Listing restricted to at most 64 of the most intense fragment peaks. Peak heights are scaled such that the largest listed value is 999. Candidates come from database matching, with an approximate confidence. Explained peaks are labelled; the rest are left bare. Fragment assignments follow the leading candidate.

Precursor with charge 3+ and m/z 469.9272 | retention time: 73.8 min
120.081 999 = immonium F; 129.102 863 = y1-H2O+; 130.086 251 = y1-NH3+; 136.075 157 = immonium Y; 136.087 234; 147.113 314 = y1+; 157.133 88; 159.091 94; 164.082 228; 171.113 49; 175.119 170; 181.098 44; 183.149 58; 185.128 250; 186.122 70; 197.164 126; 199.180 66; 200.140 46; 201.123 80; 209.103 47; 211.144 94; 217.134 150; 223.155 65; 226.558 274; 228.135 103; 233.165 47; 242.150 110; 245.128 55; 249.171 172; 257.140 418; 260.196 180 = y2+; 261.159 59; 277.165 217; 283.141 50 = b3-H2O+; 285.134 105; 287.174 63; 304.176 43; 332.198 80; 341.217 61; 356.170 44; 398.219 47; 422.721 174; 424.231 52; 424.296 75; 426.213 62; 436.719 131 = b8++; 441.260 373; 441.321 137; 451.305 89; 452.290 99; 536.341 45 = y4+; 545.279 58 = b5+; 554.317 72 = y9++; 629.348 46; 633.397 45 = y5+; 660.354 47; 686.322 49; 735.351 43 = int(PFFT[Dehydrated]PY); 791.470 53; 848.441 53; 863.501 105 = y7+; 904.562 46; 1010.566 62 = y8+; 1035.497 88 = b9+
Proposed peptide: DGKPFFT[Dehydrated]PYIIK
Certainty: 85%
Mods: dehydration on T7
Molecular formula: C71H102N14O16
Intensity explained: 40%
Cleavages seen: 8 of 11
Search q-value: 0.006
Protein: 5'-nucleotidase/2',3'-cyclic phosphodiesterase-like hydrolase (Ferpe_0915, H9UBY3)
Location: 132-143
Measured neutral mass: 1406.760 Da
Residues the ladder does not order: D1-K3, F6-T7

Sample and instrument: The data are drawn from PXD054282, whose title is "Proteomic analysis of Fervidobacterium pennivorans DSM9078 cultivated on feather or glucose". Sample source (organism): Fervidobacterium pennivorans DSM 9078. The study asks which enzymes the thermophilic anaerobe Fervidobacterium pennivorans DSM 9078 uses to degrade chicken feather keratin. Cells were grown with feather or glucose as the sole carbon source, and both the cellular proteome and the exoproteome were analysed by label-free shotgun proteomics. Conditions of this sample: strain: DSM 9078; genome: CP003260. The digesting enzyme was trypsin. Spectrometer: Orbitrap Exploris 480.